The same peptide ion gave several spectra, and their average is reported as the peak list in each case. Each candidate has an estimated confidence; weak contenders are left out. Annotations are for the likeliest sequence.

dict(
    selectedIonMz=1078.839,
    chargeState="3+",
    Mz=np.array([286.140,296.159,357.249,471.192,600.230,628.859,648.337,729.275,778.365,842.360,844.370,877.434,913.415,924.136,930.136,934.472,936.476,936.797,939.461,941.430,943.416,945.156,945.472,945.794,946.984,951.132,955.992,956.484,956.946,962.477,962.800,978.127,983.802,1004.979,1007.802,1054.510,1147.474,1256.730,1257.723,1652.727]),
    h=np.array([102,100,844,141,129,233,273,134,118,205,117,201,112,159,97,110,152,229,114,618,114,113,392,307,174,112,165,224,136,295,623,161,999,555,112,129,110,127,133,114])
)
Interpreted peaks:
357.249 → y3
628.859 → y11++
1004.979 → y18++
1054.510 → y19++
983.802 → y26+++
286.140 → b3
955.992 → y18-H3PO4++
471.192 → int(PPM[+15.9949]E)
600.230 → int(PPM[+15.9949]EE)
729.275 → int(PPM[+15.9949]EEE)
956.484 → y18-H3PO4++ 13C
Candidate peptides:
1. DVAPPM[+15.9949]EEEIVPGNDTTS[+79.9663]PKETETTLPIK - uncertain
2. DVAPPM[+15.9949]EEEIVPGNDT[+79.9663]TSPKETETTLPIK - outside chance
3. DVAPPM[+15.9949]EEEIVPGNDTT[+79.9663]SPKETETTLPIK - outside chance

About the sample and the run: In terms of species, the sample is from Mus musculus. Spectra were acquired by HCD fragmentation.